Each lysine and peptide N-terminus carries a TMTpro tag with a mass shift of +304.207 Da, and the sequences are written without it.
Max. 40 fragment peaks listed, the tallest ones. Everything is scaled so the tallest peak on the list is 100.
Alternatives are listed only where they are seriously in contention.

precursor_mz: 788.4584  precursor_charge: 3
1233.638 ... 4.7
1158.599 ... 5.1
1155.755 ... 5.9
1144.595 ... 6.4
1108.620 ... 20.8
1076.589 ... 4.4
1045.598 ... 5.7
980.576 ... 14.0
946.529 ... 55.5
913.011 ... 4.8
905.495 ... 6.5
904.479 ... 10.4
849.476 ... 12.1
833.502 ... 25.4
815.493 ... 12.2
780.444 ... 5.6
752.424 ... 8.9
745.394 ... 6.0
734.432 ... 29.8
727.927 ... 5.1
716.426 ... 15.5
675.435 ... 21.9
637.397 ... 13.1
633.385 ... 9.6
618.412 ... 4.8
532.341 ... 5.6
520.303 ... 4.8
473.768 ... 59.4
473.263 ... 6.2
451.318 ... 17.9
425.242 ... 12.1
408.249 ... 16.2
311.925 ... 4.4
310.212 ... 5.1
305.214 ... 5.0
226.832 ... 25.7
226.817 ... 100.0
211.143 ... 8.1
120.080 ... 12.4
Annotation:
ion	m/z
y1	451.318
y2	637.397
y3	752.424
y4	849.476
y4^2+	425.242
y5	946.529
y5^2+	473.768
y6	1045.598
b2	520.303
b3	633.385
b4	734.432
b5	833.502
b6	980.576
b7	1108.620
b4-H2O	716.426
b5-H2O	815.493
PL internal	211.143
PLV internal	310.212
imm. F	120.080
cleaved tag	305.214
Candidate: QSLTVFQPLVPPDWK
How sure: 0.99
Competing matches: none
Modifications: only the fixed ones; Formula: C100[13C]14H177N21[15N]4O28; Theoretical neutral mass: 2362.3546 Da; Share of listed intensity explained: 58%; Bonds covered: 12 of 14; Precursor neutral mass: 2362.353 Da

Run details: The proteins were cleaved with trypsin. The mass spectrometer used for acquisition was Orbitrap Fusion Lumos.